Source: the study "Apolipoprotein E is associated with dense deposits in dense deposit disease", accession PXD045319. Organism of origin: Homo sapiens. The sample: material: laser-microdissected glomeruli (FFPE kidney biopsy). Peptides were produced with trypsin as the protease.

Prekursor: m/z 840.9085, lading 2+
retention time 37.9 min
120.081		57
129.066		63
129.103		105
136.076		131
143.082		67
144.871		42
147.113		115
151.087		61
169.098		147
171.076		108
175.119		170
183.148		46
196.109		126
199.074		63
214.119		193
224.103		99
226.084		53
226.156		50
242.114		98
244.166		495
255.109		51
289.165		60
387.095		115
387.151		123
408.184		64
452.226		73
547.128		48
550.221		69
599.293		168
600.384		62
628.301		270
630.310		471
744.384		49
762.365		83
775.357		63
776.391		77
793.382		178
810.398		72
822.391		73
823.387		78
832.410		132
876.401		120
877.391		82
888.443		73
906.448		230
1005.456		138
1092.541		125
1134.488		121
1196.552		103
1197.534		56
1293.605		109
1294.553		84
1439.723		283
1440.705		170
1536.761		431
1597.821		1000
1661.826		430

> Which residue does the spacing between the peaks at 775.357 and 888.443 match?
Gap: 113.086 | Match: leucine or isoleucine (L/I) | Residue mass: 113.084

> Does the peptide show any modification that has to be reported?
Yep: carbamidomethylation on the N-terminus.

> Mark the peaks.
244.166 (y2) | 630.310 (y6) | 1536.761 (y14) | 1439.723 (y13) | 906.448 (y8) | 214.119 (a2) | 793.382 (y7) | 832.410 (precursor-NH3++) | 136.076 (imm. Y) | 1092.541 (y10) | 387.151 (internal PSSD) | 147.113 (y1) | 129.103 (y1-H2O) | 224.103 (b2-H2O) | 242.114 (b2) | 888.443 (b8) | 408.184 (b4-H2O) | 775.357 (b7) | 226.156 (y2-H2O)

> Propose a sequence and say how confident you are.
  [Carbamidomethyl]-SPPSYSVLYPSSDPK, 0.85
  anything else, 0.15

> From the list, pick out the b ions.
b2, b7 and b8.

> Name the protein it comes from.
Synaptopodin (SYNPO, Q8N3V7), residues 580 to 594.

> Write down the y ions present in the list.
y1, y2, y6, y7, y8, y10, y13 and y14.